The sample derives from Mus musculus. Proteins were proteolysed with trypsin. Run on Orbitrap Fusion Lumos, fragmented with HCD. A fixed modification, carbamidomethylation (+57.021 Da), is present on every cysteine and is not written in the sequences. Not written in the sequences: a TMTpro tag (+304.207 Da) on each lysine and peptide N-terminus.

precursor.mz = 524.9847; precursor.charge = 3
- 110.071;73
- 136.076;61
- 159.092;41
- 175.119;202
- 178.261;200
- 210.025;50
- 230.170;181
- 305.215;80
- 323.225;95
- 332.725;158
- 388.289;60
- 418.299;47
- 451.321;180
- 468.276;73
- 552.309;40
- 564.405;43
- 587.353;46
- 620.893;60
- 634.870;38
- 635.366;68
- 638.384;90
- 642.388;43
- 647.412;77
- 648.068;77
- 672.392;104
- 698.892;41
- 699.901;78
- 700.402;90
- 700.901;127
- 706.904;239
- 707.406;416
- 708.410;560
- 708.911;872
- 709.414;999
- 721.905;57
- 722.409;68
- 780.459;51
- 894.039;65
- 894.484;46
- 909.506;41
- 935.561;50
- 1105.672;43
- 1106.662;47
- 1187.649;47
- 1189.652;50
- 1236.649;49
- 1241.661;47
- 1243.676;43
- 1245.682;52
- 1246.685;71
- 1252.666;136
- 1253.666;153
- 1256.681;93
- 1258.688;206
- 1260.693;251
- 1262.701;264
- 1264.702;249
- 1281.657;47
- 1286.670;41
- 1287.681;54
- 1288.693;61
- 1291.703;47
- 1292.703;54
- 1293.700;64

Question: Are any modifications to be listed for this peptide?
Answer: No reportable modification.

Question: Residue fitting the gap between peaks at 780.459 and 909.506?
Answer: The gap equals 129.047 and corresponds to glutamate (E), which has a residue mass of 129.043.

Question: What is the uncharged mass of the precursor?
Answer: 1571.932 Da = 3 × (m/z − 1.00728).

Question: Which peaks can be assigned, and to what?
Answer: y1 +R (175.119), y3²⁺ +GK (332.725), y6 +AAE (935.561), y8 +GL (1105.672), b1 +Y (468.276), b3 +GL (638.384), b5 +AA (780.459), b6 +E (909.506), y3-NH3 (647.412), imm Y (136.076), whole tag (305.215)

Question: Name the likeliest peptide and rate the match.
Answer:
1. YGLAAEGKR - 99%

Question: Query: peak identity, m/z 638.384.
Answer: The signal at m/z 638.384 is annotated b3: the first 3 residues (YGL), charge 1+.